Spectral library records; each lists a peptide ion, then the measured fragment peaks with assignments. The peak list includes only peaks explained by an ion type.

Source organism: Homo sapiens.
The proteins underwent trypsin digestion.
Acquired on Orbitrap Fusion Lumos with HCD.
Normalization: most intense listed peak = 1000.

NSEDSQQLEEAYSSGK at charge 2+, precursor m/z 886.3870
129.10[156] <y1-H2O>,147.11[133] <y1>,
174.09[405] <a2>,184.07[159] <b2-H2O>,
185.06[121] <b2-NH3>,202.08[753] <b2>,
204.14[350] <y2>,216.10[114] <int. SQ>,
217.08[147] <int. SE>,291.17[483] <y3>,
313.12[313] <b3-H2O>,314.10[263] <b3-NH3>,
331.13[351] <b3>,332.11[222] <int. SED>,
344.16[92] <int. SQQ>,378.20[1000] <y4>,
429.13[151] <b4-NH3>,446.15[235] <b4>,
533.19[106] <b5>,541.26[627] <y5>,
612.30[529] <y6>,661.24[92] <b6>,
723.33[99] <y7-H2O>,741.34[517] <y7>,
772.28[100] <b7-NH3>,789.30[103] <b7>,
852.38[165] <y8-H2O>,870.39[769] <y8>,
983.47[801] <y9>,1093.52[122] <y10-H2O>,
1094.51[317] <y10-NH3>,1111.53[411] <y10>,
1222.56[150] <y11-NH3>,1239.59[125] <y11>,
1326.62[292] <y12>,1441.66[245] <y13>,
1570.69[94] <y14>
Conf.: 0.99